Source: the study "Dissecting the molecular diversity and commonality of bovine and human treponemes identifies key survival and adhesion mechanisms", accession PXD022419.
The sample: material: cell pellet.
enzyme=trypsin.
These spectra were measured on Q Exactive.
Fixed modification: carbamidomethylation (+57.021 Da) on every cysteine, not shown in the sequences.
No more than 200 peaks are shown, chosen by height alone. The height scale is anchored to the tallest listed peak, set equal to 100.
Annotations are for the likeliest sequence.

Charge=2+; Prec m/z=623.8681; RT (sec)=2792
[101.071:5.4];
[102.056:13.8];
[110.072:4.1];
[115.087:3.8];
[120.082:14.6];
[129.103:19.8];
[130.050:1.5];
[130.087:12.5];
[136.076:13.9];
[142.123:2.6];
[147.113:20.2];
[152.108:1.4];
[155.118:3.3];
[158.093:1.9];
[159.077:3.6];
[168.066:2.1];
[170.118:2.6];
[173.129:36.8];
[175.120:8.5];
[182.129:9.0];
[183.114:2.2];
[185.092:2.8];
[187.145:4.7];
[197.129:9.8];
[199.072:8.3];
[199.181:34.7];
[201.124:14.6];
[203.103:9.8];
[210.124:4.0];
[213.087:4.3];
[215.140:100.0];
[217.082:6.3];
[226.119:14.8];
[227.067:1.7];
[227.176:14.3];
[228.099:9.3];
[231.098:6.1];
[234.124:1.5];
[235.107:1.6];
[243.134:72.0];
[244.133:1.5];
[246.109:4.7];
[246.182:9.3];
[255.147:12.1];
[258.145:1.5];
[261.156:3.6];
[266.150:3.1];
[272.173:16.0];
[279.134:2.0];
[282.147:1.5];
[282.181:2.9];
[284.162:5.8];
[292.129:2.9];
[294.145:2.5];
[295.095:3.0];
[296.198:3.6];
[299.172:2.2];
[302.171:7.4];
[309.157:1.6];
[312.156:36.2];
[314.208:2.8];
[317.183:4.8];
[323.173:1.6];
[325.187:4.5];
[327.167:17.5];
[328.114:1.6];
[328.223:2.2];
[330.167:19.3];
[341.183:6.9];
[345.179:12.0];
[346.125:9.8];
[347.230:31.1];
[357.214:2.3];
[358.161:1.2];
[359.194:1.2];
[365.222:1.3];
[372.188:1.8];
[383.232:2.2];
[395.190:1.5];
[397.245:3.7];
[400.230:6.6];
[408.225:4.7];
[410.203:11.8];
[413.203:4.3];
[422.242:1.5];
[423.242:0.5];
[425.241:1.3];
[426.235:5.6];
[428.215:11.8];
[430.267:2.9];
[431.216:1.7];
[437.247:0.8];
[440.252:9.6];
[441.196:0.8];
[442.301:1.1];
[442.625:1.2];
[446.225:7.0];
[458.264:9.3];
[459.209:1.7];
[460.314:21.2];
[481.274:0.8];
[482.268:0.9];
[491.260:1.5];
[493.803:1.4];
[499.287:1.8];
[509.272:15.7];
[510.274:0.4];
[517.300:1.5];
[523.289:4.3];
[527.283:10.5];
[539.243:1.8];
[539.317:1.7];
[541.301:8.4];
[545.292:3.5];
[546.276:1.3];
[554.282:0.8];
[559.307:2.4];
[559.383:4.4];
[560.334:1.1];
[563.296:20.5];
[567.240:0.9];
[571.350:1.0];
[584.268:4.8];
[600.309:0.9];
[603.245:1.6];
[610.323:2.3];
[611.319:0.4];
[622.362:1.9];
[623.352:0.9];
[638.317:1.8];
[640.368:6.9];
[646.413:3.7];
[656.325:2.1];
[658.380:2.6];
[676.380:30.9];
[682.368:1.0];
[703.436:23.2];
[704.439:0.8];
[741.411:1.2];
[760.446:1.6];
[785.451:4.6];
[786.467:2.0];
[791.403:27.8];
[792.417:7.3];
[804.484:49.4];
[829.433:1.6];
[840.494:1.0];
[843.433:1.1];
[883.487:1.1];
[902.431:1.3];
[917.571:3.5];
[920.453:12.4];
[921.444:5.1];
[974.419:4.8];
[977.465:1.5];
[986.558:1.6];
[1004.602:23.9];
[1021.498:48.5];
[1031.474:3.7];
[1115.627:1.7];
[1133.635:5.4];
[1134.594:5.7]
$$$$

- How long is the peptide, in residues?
  A total of 12 residues.

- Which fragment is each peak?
  immonium E 102.056
y1-H2O 129.103
y1-NH3 130.087
y1 147.113
a2 215.140
int TGS-H2O 228.099
b2 243.134
int TGS 246.109
y2 246.182
int VIT-H2O 296.198
a3 302.171
b3-H2O 312.156
int VIT 314.208
b3 330.167
int TGSV 345.179
y3 347.230
int GSVI 357.214
int SITG 359.194
b4-H2O 425.241
int ESIT 431.216
y4-H2O 442.301
y4 460.314
y10-H2O++ 493.803
y5 559.383
y6 646.413
y7 703.436
y7 iso1 704.439
y8-H2O 786.467
y8 804.484
y9 917.571
y10 1004.602
y11-H2O 1115.627
y11 1133.635

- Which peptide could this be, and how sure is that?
  IESITGSVITVK
Est. probability: 99%
Probable co-eluting peptide: LLTEDIYQPR (2+), giving y1 175.120, b2 227.176, y2 272.173, b3 328.223, y3 400.230, y4 563.296, y5 676.380, y6 791.403, y7 920.453, y8 1021.498